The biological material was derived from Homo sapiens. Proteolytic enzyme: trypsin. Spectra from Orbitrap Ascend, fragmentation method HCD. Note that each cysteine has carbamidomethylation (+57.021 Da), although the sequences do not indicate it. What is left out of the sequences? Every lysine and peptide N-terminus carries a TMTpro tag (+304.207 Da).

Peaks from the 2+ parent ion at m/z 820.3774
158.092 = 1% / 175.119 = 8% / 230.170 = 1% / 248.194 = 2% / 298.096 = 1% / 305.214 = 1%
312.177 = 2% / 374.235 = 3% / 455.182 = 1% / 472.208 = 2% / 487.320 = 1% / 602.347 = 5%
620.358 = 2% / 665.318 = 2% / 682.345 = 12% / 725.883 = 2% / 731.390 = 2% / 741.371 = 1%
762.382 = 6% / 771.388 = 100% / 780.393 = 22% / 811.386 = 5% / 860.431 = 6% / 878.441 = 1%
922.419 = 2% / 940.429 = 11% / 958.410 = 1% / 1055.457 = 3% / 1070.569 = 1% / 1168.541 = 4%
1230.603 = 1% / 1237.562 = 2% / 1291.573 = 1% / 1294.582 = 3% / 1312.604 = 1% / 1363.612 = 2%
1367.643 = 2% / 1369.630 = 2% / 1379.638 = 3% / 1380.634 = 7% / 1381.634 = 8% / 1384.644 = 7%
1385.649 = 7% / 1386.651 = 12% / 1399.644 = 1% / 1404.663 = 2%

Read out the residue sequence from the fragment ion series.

With m/z 820.3774 and charge 2+, the precursor has a neutral mass of 1638.740 Da.

y ladder, starting at 19.018 for water plus a proton, read from the C-terminus:
y1 175.119: +156.101 = R
y2 312.177: +137.058 = H
y(n) 682.345: +370.168 = a stretch of undetermined residues
y(n) 811.386: +129.041 = E
y(n) 940.429: +129.043 = E
MH+ exceeds the last y ion by 699.32, corresponding to a stretch of undetermined residues

Take a proton (1.007) as the start and read the b series from the N-terminus:
b1 472.208: +471.201 = S(+79.97) with the terminal +304.21
b(n) 958.410: +486.202 = a stretch of undetermined residues
b(n) 1055.457: +97.047 = P
b(n) 1168.541: +113.084 = L/I
From the final b ion to the full peptide (MH+, water subtracted): 453.20 = a stretch of undetermined residues

The complement of y 940.429 lies 228.12 from b 472.208: possibly D + L/I, or E + V (order not shown)
The complement of y 312.177 lies 160.04 from b 1168.541: C(+57.02)

Result: S[+79.9663][228.12 Da]EEPLCHR, incomplete where a mass is shown. Any L could be I.

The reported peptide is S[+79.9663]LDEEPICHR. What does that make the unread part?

LD weighs 228.111, for the gap of 228.12.
Peptide mass: 1638.740 Da (calculated).

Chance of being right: 99%
Fragment annotation:
- 158.09: y1-17
- 175.12: y1
- 298.10: internal CH
- 305.21: whole tag
- 312.18: y2
- 455.18: y3-17
- 472.21: b1
- 487.32: b2-98
- 602.35: b3-98
- 665.32: y5-17
- 682.35: y5
- 731.39: b4-98
- 771.39: precursor-98^2
- 811.39: y6
- 860.43: b5-98
- 922.42: y7-18
- 940.43: y7
- 958.41: b5
- 1055.46: b6
- 1070.57: b7-98
- 1168.54: b7
- 1230.60: b8-98